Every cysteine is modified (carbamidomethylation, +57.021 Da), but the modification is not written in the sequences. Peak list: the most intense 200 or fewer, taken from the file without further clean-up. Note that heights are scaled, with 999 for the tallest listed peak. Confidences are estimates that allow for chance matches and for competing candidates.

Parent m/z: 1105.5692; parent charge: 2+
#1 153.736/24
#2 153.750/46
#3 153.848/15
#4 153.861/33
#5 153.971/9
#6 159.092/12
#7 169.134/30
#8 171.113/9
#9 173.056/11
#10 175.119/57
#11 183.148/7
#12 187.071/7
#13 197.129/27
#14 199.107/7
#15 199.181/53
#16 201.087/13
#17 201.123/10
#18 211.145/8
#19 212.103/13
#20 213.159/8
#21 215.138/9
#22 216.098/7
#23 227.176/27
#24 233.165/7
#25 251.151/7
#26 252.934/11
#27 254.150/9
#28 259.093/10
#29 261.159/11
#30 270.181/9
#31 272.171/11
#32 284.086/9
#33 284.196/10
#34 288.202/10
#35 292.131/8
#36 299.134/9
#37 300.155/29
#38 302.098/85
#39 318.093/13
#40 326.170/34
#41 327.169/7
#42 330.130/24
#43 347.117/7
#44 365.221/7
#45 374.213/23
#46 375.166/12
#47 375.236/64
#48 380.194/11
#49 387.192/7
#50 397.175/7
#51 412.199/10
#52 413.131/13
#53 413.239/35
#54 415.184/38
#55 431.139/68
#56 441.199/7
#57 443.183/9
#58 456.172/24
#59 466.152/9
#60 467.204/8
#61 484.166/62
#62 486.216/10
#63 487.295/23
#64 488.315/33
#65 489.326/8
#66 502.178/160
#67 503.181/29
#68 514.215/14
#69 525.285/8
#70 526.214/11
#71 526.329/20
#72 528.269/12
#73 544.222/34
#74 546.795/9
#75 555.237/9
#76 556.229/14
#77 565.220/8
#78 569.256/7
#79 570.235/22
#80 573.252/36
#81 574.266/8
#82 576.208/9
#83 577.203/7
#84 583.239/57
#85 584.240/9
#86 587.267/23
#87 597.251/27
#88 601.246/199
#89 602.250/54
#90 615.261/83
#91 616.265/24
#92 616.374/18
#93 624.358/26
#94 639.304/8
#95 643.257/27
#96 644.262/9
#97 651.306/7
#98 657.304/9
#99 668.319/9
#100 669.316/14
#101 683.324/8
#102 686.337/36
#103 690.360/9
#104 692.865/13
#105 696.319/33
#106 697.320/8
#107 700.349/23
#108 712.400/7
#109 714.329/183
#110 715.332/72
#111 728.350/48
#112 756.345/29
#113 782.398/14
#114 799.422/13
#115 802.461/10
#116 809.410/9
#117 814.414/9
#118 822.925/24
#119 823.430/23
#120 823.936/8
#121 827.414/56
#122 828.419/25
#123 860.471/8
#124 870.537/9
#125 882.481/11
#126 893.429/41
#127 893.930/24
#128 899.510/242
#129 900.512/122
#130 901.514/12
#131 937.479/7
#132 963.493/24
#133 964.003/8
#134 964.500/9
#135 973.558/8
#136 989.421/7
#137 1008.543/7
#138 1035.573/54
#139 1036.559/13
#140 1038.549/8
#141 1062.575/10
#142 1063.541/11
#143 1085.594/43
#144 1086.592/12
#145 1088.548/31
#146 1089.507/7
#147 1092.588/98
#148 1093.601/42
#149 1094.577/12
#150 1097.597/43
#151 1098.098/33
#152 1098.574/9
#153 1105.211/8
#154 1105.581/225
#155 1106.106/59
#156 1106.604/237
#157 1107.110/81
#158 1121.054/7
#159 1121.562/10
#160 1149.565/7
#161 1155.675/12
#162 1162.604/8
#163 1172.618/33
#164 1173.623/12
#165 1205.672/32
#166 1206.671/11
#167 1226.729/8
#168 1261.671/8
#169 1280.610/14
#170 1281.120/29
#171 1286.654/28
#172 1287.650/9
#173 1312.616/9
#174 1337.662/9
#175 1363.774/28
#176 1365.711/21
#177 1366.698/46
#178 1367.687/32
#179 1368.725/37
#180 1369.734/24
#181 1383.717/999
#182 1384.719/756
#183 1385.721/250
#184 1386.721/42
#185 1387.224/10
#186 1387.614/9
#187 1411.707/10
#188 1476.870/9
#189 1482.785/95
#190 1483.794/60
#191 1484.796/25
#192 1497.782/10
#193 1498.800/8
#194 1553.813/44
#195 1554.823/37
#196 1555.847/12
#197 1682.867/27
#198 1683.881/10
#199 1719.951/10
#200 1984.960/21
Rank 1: IIN(deam)GEEAVPNSWPWQLSLR
ID confidence: fairly high
Mods: deamidation on N3; Molecular formula: C101H152N26O30; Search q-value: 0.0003; From protein: Peptidase S1 domain-containing protein (NEMVEDRAFT_v1g199428, A7RMT5); Order not shown by the fragments: N3-E5
Matched peaks: y1 at 175.12, y2 at 288.20, y3 at 375.24, y4 at 488.32, y5 at 616.37, y6 at 802.46, y7 at 899.51, y8 at 1085.59, y9 at 1172.62, y10 at 1286.65, y11 at 1383.72, y12 at 1482.79, y13 at 1553.81, y14 at 1682.87, b2 at 227.18, b5 at 528.27, b6 at 657.30, b7 at 728.35, b8 at 827.41, y7-17 at 882.48, y11-18 at 1365.71, y11-17 at 1366.70, b6-18 at 639.30, b8-18 at 809.41, a2 at 199.18, a7 at 700.35, a8 at 799.42, internal VP-28 at 169.13, internal AV at 171.11, internal N(deam)G at 173.06, internal GE at 187.07, internal VP at 197.13, internal EA at 201.09, internal LS at 201.12, internal PN at 212.10, internal EE at 259.09, internal N(deam)GE-18 at 284.09, internal PNS at 299.13, internal EAV at 300.16, internal N(deam)GE at 302.10, internal EEA at 330.13, internal PWQ at 412.20, internal IN(deam)GE at 415.18, internal N(deam)GEE at 431.14, internal PWQL at 525.29, imm. W at 159.09, b8 isotope at 828.42, y7 isotope at 900.51, y7 2nd isotope at 901.51, y8 isotope at 1086.59, y9 isotope at 1173.62, y10 isotope at 1287.65, y11 isotope at 1384.72, y11 2nd isotope at 1385.72, y11 3rd isotope at 1386.72, y12 isotope at 1483.79, y12 2nd isotope at 1484.80, y13 isotope at 1554.82, y14 isotope at 1683.88

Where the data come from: Sample from Nematostella vectensis. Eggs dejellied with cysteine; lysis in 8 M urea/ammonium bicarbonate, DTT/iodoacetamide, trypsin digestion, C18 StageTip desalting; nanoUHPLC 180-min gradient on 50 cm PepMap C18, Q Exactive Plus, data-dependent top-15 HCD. The digestion used trypsin. Fragmented using HCD.